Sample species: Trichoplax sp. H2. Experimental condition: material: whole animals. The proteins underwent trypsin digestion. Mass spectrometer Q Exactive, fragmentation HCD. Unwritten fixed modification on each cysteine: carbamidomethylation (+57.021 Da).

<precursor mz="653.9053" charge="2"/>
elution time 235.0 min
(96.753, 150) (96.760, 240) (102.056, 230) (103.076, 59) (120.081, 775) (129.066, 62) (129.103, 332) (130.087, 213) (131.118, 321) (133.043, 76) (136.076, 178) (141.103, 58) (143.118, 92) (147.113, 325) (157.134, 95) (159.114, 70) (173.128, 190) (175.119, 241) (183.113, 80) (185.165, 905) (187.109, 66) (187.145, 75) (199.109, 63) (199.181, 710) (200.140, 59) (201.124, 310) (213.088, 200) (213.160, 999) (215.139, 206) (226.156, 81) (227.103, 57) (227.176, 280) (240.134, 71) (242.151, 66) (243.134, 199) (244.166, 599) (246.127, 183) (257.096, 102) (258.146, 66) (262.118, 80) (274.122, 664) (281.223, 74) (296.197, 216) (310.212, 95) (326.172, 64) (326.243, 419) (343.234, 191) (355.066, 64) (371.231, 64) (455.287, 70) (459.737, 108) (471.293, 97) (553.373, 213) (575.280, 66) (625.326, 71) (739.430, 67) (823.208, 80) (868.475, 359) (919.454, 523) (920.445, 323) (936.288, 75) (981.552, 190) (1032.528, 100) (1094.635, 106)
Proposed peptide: LVLIEGEPIVPK (99%)
PTMs: none | Calculated monoisotopic mass: 1305.7908 Da | Error: +4.0 ppm | Intensity explained: 40% | Bonds covered: 8 of 11 | Protein: Anoctamin (TRIADDRAFT_22642, B3RR64) | Measured neutral mass: 1305.796 Da
Peak identities:
ion	m/z
E immonium	102.056
y1-H2O	129.103
y1-NH3	130.087
y1	147.113
a2	185.165
b2	213.160
y2-H2O	226.156
y2	244.166
int PIV	310.212
b3	326.243
y3	343.234
int VLIE	455.287
y5	553.373
y7	739.430
y8	868.475
y9	981.552
y10	1094.635